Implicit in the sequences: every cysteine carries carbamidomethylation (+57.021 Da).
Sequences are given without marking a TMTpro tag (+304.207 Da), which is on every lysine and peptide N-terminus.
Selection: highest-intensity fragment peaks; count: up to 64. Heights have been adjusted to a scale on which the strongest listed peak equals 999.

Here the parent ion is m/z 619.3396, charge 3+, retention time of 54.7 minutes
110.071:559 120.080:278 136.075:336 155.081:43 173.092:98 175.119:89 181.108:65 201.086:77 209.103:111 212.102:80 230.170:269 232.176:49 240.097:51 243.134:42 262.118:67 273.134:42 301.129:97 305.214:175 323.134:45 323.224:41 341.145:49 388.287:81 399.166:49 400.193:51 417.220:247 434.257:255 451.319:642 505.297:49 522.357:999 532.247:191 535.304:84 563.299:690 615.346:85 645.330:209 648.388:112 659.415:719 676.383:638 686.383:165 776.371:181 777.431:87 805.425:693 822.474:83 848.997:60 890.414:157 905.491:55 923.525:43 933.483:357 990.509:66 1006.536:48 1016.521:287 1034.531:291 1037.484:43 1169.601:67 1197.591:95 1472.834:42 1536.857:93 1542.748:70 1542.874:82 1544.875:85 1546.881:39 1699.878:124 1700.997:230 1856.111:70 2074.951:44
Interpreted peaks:
- y1+, 451.319
- y2+, 522.357
- y3+, 659.415
- y4+, 822.474
- y5+, 923.525
- b1+, 434.257
- b2+, 563.299
- b3+, 676.383
- b4+, 805.425
- b5+, 933.483
- b6+, 1034.531
- b7+, 1197.591
- b6-H2O+, 1016.521
- a2+, 535.304
- a3+, 648.388
- a4+, 777.431
- a5+, 905.491
- a6+, 1006.536
- a7+, 1169.601
- int HA-CO, 181.108
- int HA, 209.103
- int EL, 243.134
- int YH-CO, 273.134
- int YH, 301.129
- Imm-H, 110.071
- Imm-Y, 136.075
- tag ion, 305.214
Hits:
#1 EELEQTYHAK [0.99]
Chemical formula: C70[13C]14H132N16[15N]4O26; Calculated mass: 1854.9973 Da; Bond coverage: 9 of 9; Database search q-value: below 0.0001; Protein match: Lamin-B1 (Lmnb1, P14733); Taxon: Mus musculus; Stretches of unproven order: none

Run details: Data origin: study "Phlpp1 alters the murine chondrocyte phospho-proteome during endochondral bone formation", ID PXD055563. The sample originates from Mus musculus. Experimental condition: material: chondrocytes; extract: total protein (unenriched); fraction: 06. Proteins were cut into peptides with trypsin. Acquisition was done on Orbitrap Fusion Lumos.